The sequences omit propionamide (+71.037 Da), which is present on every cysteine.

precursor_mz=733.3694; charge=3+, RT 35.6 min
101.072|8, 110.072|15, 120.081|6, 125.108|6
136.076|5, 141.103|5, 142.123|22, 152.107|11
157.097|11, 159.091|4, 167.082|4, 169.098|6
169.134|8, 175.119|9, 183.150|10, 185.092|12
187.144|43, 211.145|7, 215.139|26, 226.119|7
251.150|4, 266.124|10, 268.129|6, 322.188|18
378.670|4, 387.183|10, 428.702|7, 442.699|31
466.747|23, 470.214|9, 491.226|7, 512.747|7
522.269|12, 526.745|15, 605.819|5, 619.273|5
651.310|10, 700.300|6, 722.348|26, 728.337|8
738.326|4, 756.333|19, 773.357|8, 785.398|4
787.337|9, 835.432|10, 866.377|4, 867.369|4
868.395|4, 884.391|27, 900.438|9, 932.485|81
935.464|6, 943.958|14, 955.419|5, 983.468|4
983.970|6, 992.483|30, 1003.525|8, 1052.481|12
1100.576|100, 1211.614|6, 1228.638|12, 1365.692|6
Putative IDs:
* LTPSTEGFHQPAPLAEAEFR - confident
Modifications: none
Calculated monoisotopic mass: 2197.0804 Da
Share of listed intensity explained: 68%
Bonds covered: 16 of 19
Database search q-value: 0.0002
Precursor neutral mass: 2197.086 Da
Residues the ladder does not order: L1-T2, T5-E6, G7-F8
Ion assignments:
m/z 101.072: imm(Q)
m/z 110.072: imm(H)
m/z 120.081: imm(F)
m/z 141.103: internal PA-CO
m/z 157.097: internal PS-CO
m/z 167.082: internal PS-H2O
m/z 169.098: internal PA
m/z 175.119: y(1)
m/z 183.150: internal PL-CO
m/z 185.092: internal PS
m/z 187.144: a(2)
m/z 211.145: internal PL
m/z 215.139: b(2)
m/z 226.119: y(3)++
m/z 266.124: internal HQ
m/z 322.188: y(2)
m/z 466.747: y(8)++
m/z 470.214: internal GFHQ
m/z 522.269: y(4)
m/z 605.819: y(11)-H2O++
m/z 619.273: internal PSTEGF
m/z 651.310: y(5)
m/z 722.348: y(6)
m/z 785.398: y(14)++
m/z 835.432: y(7)
m/z 900.438: y(16)++
m/z 932.485: y(8)
m/z 943.958: y(17)++
m/z 983.970: y(18)-NH3++
m/z 992.483: y(18)++
m/z 1003.525: y(9)
m/z 1100.576: y(10)
m/z 1211.614: y(11)-NH3
m/z 1228.638: y(11)
m/z 1365.692: y(12)

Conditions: Digestion of the proteins employed trypsin. Analysis was carried out on Q Exactive.